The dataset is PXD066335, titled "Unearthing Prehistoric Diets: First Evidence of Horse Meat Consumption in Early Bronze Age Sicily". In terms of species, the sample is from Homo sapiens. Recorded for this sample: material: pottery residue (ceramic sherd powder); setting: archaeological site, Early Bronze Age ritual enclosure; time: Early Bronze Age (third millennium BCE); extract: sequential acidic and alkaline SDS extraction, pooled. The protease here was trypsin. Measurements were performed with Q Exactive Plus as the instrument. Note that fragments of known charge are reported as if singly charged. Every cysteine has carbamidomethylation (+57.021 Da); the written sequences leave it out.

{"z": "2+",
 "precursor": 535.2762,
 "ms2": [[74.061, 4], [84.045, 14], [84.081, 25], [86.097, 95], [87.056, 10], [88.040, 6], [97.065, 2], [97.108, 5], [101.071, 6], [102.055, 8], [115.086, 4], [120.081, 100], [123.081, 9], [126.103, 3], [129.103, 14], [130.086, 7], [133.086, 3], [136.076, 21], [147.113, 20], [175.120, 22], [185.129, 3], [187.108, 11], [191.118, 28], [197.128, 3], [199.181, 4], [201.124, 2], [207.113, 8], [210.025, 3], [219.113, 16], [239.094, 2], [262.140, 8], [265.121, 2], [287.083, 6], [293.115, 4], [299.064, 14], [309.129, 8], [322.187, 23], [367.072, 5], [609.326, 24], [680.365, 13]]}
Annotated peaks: none
Likeliest peptide: no confident match
Observed mass: 1068.538 Da